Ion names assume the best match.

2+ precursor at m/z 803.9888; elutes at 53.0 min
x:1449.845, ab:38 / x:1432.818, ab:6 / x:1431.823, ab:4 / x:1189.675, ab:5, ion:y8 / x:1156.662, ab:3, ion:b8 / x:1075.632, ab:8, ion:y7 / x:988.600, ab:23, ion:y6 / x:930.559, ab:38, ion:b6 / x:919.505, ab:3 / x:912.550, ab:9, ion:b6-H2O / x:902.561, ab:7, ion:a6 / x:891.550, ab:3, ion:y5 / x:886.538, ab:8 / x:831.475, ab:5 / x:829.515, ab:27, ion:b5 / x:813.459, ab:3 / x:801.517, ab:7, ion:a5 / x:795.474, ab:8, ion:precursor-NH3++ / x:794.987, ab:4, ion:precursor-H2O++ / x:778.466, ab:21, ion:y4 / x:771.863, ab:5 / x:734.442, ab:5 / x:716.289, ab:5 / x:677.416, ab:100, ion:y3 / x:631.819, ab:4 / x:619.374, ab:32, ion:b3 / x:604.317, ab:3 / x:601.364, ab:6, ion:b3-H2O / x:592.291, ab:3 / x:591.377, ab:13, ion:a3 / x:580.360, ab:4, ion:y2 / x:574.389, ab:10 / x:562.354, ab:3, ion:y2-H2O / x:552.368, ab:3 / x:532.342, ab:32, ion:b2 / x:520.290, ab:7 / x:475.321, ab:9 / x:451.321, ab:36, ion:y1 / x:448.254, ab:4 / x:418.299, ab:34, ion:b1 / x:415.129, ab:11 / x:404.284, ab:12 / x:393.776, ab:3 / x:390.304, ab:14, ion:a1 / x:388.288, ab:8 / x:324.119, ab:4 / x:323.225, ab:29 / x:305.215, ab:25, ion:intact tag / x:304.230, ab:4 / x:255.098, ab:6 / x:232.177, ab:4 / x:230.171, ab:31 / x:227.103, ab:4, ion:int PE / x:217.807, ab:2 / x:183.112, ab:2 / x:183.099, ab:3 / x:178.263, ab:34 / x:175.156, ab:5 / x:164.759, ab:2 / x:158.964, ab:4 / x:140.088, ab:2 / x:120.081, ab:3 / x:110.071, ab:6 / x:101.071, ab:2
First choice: (+304.21)-LNSPLTPEK(+304.21)
Assignment confidence: confident
Not ruled out: none found
Modified residues: a TMTpro tag on the N-terminus and a TMTpro tag on K9
Calculated mass: 1605.9587 Da
Bonds covered: 8 of 8
Protein match: Aldehyde oxidase 1 (Aox1, O54754)
Position in protein: 1297-1305
Species: Mus musculus
Observed mass: 1605.963 Da

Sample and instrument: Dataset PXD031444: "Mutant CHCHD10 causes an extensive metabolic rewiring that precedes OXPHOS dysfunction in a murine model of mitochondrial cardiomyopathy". The sample was prepared from Mus musculus. Experimental condition: material: heart. Digest: trypsin. The fragmentation method was HCD, and the measurements were made on Orbitrap Fusion Lumos.